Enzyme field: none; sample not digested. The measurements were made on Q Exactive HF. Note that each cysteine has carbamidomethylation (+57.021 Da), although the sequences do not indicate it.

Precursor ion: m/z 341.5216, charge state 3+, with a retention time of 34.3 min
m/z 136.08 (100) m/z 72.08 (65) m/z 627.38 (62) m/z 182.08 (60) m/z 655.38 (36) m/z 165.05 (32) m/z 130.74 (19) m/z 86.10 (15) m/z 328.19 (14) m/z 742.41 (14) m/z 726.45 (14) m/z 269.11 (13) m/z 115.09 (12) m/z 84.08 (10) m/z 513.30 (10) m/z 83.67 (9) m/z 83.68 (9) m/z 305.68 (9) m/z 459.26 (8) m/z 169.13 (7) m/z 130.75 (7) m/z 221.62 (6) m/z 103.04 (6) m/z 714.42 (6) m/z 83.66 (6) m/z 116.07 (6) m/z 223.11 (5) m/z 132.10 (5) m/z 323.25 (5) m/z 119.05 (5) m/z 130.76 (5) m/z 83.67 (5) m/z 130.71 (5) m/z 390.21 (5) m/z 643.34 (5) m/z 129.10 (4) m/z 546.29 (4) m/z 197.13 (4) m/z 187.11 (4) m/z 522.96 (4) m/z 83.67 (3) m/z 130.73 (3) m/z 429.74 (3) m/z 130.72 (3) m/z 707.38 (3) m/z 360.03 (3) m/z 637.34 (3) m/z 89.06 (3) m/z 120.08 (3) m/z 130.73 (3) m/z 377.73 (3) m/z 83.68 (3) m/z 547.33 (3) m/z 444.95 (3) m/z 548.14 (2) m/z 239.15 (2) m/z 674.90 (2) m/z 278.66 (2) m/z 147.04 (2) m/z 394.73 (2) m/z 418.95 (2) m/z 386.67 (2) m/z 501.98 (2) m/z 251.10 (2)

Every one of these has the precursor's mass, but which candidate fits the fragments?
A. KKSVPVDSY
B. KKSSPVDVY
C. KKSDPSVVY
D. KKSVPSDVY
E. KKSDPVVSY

E, namely KKSDPVVSY. The b and y ion matches total 4 for A, 4 for B, 6 for C, 4 for D and 8 for E.

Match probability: 99%
Labelled peaks: {"72.08": "Imm-V", "84.08": "Imm-K-NH3", "129.10": "b2++", "136.08": "Imm-Y", "169.13": "int(PV-CO)", "182.08": "y1", "187.11": "int(VS)", "197.13": "int(PV)", "221.62": "b4-NH3++", "251.10": "y2-H2O", "269.11": "y2", "278.66": "b5++", "328.19": "b6++", "377.73": "b7++", "459.26": "b4", "546.29": "y5-H2O", "627.38": "a6", "655.38": "b6"}